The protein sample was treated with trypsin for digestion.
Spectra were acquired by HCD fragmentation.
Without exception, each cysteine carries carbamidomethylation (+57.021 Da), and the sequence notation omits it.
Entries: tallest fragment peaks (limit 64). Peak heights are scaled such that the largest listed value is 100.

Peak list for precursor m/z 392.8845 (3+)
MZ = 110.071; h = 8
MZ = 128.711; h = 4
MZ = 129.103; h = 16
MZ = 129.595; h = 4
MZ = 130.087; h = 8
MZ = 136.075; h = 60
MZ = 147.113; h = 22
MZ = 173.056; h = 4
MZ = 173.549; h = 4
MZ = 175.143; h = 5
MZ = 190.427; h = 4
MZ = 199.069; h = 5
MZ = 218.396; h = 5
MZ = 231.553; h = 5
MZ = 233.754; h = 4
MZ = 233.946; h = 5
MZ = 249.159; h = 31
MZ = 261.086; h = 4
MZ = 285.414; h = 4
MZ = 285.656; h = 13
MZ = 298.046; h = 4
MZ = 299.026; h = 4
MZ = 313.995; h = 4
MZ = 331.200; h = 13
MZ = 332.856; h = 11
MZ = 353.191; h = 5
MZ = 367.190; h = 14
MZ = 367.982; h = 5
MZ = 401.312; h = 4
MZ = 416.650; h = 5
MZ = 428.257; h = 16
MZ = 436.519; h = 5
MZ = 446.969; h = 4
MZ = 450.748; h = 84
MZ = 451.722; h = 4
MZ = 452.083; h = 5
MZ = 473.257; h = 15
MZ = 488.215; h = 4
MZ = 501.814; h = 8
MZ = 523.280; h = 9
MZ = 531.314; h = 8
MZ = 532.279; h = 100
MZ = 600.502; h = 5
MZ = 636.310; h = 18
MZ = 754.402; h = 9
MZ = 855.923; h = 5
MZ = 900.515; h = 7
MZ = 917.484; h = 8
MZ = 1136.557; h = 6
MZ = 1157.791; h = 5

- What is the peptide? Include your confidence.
  LYSGRTAPPSK
Certainty: 99%

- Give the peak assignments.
  129.103 y1-H2O+
130.087 y1-NH3+
136.075 Imm-Y
147.113 y1+
249.159 a2+
331.200 y3+
450.748 y9++
523.280 y10-H2O++
532.279 y10++

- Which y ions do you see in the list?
  y1, y3, y9 and y10.